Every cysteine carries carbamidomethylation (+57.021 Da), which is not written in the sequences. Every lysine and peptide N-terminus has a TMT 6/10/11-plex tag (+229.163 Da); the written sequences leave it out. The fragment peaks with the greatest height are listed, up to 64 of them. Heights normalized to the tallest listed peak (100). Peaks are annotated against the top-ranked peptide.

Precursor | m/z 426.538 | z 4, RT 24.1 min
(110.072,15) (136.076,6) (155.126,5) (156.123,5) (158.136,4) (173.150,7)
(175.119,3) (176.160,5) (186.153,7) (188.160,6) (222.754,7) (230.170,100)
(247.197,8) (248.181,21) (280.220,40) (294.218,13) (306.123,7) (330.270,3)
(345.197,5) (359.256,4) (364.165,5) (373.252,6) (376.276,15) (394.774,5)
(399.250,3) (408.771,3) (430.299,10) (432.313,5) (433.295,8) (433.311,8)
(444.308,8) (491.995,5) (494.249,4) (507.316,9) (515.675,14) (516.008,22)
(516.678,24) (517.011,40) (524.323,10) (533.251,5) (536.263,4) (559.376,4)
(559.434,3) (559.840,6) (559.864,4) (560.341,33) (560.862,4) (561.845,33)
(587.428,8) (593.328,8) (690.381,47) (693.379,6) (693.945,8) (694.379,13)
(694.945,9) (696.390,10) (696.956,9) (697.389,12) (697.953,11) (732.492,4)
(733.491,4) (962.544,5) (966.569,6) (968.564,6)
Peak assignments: [(376.276, "y1 +K"), (444.308, "y4^2+ +PGK"), (587.428, "b1 +K"), (294.218, "b1^2+"), (408.771, "b4^2+ +ATG"), (559.434, "a1"), (230.170, "cleaved tag")]
Putative peptide: KATGPGKK
Assignment confidence: 55%
Runners-up: none of these, 45%

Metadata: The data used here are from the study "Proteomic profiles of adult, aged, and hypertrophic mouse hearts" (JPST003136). Species: Mus musculus. Sample details: strain: C57BL/6J; material: heart left ventricle. Digestion enzyme: trypsin. Acquired on Q Exactive with HCD.